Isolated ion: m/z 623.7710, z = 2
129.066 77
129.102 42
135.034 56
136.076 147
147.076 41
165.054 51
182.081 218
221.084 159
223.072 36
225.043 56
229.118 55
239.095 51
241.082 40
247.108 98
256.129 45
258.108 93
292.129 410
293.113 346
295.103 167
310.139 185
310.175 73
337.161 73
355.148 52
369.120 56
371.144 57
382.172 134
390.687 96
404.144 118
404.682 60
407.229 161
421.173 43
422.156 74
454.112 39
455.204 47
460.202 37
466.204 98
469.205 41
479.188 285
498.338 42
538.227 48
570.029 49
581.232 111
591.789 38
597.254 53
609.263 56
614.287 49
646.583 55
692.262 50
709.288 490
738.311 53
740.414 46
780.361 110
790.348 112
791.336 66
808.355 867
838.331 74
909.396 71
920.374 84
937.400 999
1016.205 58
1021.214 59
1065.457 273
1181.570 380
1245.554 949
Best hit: AQHEDQVEQY
How sure: 0.99
Modifications: none
Formula: C52H75N15O21
Theoretical neutral mass: 1245.5262 Da
Error: +1.0 ppm
Matched intensity: 56%
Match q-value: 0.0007
Protein's organism: Homo sapiens
Order taken from the database: A1-H3
Identified fragments:
imm(Y) 136.076
y1 182.081
internal VE 229.118
internal EQ 258.108
y2-H2O 292.129
y2-NH3 293.113
y2 310.139
b3 337.161
b6²⁺ 355.148
b7²⁺ 404.682
y3-H2O 421.173
y3-NH3 422.156
b8-H2O²⁺ 460.202
b4 466.204
b8²⁺ 469.205
b5 581.232
b6-NH3 692.262
b6 709.288
a7 780.361
b7-H2O 790.348
b7-NH3 791.336
b7 808.355
b8-NH3 920.374
b8 937.400
b9 1065.457

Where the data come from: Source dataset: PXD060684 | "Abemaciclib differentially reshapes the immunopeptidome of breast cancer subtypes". This sample is of Homo sapiens origin. The sample: strain: CAMA-1; material: cell line; health: breast adenocarcinoma (HR+); treatment: abemaciclib. No protease was added before measurement. These spectra were measured on LTQ FT.